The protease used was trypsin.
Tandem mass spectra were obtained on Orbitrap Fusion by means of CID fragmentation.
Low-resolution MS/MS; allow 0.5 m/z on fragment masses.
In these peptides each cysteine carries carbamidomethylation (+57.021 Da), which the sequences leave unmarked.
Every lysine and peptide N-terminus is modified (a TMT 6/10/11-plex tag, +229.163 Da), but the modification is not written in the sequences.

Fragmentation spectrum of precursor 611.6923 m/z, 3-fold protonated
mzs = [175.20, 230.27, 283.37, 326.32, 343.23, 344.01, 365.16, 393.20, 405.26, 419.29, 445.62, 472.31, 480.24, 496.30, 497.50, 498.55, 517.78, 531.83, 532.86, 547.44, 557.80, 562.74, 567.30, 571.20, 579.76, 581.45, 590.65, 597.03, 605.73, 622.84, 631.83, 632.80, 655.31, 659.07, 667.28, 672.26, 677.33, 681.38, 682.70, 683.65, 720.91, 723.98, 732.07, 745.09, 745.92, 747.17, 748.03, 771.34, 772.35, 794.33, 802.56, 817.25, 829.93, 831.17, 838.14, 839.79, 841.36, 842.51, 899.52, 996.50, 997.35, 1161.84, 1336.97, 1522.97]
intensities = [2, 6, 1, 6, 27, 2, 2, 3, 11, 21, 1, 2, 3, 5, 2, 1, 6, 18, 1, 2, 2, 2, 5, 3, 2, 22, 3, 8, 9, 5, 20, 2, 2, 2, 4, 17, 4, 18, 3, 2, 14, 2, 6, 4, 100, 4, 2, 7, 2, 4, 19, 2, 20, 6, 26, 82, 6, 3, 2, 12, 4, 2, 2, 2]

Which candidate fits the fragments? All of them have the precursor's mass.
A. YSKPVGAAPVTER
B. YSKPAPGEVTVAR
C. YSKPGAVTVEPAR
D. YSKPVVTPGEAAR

Answer: C

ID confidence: 0.99
Peaks accounted for:
| m/z | ion |
|---|---|
| 175.20 | y1 |
| 343.23 | y3 |
| 393.20 | b1 |
| 419.29 | b3++ |
| 480.24 | b2 |
| 496.30 | b5++ |
| 531.83 | b6++ |
| 571.20 | y5 |
| 581.45 | b7++ |
| 605.73 | parent-H2O+++ |
| 622.84 | b8-H2O++ |
| 631.83 | b8++ |
| 672.26 | y6 |
| 677.33 | y11++ |
| 681.38 | b9++ |
| 720.91 | y12++ |
| 745.92 | b10++ |
| 771.34 | y7 |
| 772.35 | y7 isotope |
| 794.33 | b11++ |
| 829.93 | b12++ |
| 899.52 | y9 |
| 996.50 | y10 |
| 997.35 | y10 isotope |